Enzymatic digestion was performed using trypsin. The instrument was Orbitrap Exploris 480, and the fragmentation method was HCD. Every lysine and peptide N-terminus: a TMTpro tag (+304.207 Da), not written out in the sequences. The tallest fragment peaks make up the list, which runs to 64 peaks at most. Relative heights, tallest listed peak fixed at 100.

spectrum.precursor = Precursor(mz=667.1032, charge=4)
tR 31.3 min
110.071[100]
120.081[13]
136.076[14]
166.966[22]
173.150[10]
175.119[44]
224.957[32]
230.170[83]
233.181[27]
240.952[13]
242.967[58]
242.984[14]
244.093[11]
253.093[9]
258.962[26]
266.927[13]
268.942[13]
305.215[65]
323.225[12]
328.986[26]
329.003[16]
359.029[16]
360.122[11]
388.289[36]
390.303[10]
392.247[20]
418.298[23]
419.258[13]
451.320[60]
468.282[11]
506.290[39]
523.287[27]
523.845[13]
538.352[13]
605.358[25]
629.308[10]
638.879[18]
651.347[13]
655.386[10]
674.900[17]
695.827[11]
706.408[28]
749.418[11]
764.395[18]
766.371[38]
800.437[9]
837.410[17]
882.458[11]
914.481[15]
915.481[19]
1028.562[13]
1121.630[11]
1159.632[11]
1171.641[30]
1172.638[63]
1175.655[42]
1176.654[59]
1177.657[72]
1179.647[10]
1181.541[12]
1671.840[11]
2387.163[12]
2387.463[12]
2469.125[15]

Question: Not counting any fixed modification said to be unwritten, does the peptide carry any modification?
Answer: No.

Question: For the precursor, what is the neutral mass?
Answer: Multiplying (m/z − 1.00728) by 4 gives a neutral mass of 2664.384 Da.

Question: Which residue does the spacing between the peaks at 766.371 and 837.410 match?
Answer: A residue mass of 71.037, that of alanine (A), matches the observed gap of 71.039.

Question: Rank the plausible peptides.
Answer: SMQDATQDHAVLEAERQK, very high, 99%

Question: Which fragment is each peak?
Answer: 451.320 -> y_1 +K, 468.282 -> y_5++, 638.879 -> y_8++ +VLE, 800.437 -> y_11++ +DHA, 392.247 -> b_1 +S, 523.287 -> b_2 +M, 651.347 -> b_3 +Q, 766.371 -> b_4 +D, 837.410 -> b_5 +A, 1181.541 -> b_8 +TQD, 110.071 -> Imm-H, 305.215 -> intact tag